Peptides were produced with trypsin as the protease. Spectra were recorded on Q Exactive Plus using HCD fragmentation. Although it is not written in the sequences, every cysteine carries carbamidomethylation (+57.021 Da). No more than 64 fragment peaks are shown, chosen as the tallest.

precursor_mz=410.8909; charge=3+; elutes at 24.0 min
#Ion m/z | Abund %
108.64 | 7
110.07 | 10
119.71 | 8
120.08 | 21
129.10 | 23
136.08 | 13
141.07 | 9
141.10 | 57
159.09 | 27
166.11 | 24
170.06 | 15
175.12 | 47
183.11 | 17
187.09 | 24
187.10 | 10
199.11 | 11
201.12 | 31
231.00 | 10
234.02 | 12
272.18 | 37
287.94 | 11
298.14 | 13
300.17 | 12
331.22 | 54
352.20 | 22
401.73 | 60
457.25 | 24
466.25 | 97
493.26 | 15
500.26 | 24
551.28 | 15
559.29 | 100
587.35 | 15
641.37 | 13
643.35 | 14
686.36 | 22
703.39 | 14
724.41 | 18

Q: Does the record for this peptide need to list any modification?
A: Nope.

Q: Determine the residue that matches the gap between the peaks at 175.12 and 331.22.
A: For a gap of 156.10, the match is arginine (R), with residue mass 156.10.

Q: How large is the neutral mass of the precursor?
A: 1229.651 Da, which is the difference m/z − 1.00728 multiplied by 3.

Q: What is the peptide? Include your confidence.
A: LWEVSVADRR, probability 99%

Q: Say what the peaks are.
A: 159.09 (Imm-W), 166.11 (y2^2+), 175.12 (y1), 272.18 (a2), 300.17 (b2), 331.22 (y2), 352.20 (y6^2+), 401.73 (y7^2+), 457.25 (y8-H2O^2+), 466.25 (y8^2+), 500.26 (y4-NH3), 559.29 (y9^2+), 686.36 (y6-NH3), 703.39 (y6)

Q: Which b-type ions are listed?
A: b2.

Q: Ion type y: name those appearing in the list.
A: y1, y2, y6, y7, y8 and y9.